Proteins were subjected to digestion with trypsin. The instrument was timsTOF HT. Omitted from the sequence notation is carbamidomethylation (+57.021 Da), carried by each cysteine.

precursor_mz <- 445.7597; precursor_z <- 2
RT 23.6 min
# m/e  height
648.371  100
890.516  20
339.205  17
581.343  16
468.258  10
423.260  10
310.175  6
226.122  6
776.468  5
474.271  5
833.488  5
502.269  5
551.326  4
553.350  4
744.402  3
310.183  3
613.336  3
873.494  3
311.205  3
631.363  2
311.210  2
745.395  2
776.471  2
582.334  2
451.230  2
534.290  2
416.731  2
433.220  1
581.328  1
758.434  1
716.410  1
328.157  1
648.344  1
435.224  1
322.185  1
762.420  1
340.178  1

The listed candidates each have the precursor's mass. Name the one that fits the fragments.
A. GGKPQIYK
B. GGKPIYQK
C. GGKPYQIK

Final answer: A, GGKPQIYK. Matched b and y ions: 9 for A, 5 for B and 5 for C.

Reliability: 99%
Peaks accounted for:
* 648.371 = y5
* 339.205 = internal PQI
* 581.343 = b6
* 468.258 = b5
* 423.260 = y3
* 310.175 = y2
* 226.122 = b3-NH3
* 776.468 = y6
* 833.488 = y7
* 502.269 = internal PQIY
* 551.326 = y4
* 744.402 = b7
* 451.230 = b5-NH3
* 534.290 = y4-NH3
* 716.410 = a7
* 322.185 = b4-H2O